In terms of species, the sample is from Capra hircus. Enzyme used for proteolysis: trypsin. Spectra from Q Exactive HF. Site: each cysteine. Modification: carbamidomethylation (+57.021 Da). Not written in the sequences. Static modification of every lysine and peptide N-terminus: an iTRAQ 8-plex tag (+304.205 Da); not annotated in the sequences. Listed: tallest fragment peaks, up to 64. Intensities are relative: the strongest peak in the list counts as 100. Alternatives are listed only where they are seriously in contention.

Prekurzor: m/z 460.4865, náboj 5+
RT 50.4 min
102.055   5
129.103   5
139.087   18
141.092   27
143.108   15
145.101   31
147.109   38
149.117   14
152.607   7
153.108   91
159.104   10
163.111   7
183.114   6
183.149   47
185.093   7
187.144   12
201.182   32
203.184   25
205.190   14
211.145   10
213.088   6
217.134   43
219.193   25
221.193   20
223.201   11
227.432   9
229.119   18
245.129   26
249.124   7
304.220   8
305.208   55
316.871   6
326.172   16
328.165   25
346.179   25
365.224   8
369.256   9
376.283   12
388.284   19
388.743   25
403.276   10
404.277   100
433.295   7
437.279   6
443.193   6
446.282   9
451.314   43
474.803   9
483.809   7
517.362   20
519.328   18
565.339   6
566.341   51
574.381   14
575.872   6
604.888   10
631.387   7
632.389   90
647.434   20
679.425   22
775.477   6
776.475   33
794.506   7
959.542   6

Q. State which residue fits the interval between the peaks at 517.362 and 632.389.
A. Spacing 115.027 -> aspartate (D), residue mass 115.027.

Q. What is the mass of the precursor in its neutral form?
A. 2297.396 Da. Working: subtract the proton mass 1.00728 from the m/z, then multiply by 5.

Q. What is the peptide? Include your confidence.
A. VLDPFTIKPLDK
Posterior probability: 0.99
Not ruled out: none

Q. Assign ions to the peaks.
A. y1 (451.314) | y2 (566.341) | y3 (679.425) | y4 (776.475) | y4^2+ (388.743) | y5^2+ (604.888) | b1 (404.277) | b2 (517.362) | b3 (632.389) | b6-H2O (959.542) | a1 (376.283) | int. TIK (647.434) | int. FTIK (794.506) | tag ion (305.208)

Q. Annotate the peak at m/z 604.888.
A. m/z: 604.888 | Ion: y5^2+ | Description: the last 5 residues (KPLDK), charge 2+

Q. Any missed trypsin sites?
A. Missed sites: 0.